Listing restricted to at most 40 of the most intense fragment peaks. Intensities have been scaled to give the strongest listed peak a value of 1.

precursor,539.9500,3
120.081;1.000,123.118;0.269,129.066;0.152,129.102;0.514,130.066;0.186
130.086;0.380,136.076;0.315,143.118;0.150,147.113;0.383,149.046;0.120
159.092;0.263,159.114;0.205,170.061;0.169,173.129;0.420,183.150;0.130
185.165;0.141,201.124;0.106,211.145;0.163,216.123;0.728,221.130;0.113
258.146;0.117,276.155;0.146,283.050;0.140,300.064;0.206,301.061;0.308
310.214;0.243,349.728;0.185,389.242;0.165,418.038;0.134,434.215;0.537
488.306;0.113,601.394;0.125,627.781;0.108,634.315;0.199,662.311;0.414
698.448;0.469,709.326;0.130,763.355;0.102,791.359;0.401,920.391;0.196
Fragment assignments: 147.113 = y1 +K, 276.155 = y2 +E, 389.242 = y3 +I, 488.306 = y4 +V, 601.394 = y5 +L, 698.448 = y6 +P, 349.728 = y6++, 434.215 = b3 +[+57.0215]-RYG, 662.311 = b5 +PM, 791.359 = b6 +E, 920.391 = b7 +E, 129.102 = y1-H2O, 130.086 = y1-NH3, 258.146 = y2-H2O, 130.066 = y2-NH3++, 634.315 = a5, 763.355 = a6, 310.214 = PLV internal, 136.076 = immonium Y
Proposed peptide: [+57.0215]-RYGPMEEPLVIEK
Posterior probability: 70%
Neutral mass: 1616.828 Da

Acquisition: Sample source (organism): Homo sapiens. The sample: strain: A375; material: cell lysate; genotype: empty vector; extract: anti-Flag immunoprecipitation. Proteolysis was carried out with trypsin. The instrument in this experiment was LTQ Orbitrap; ions were fragmented by HCD.